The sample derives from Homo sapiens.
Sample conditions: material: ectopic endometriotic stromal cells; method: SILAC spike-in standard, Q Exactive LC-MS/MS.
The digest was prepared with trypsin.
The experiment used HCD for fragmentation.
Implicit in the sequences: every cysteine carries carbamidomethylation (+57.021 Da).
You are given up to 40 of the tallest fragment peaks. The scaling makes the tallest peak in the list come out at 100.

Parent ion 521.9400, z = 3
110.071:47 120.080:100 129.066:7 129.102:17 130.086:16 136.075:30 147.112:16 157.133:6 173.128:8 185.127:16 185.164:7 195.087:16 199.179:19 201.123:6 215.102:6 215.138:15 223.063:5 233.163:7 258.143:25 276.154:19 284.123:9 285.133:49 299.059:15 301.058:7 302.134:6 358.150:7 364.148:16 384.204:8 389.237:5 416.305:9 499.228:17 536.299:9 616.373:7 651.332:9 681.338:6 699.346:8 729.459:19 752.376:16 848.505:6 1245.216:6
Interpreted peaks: 147.112: y1 +K | 276.154: y2 +Q[Deamidated] | 389.237: y3 +I | 536.299: y4 +F | 651.332: y5 +D | 752.376: y6 +T | 285.133: b2 +FH | 384.204: b3 +V | 499.228: b4 +D | 699.346: b6 +IS | 129.102: y1-H2O | 130.086: y1-NH3 | 258.143: y2-H2O | 681.338: b6-H2O | 173.128: int. IS-CO | 201.123: int. IS | 215.102: int. VD | 215.138: int. LT | 364.148: int. TDF | 110.071: imm H | 120.080: imm F
Proposed sequence: FHVDISLTDFIQ[Deamidated]K
Reliability: 99%
Precursor mass error: +0.1 ppm
Bonds covered: 10 of 12
Source protein: Lysine--tRNA ligase (KARS1, Q15046)
Position in protein: 99-111
Taxon: Homo sapiens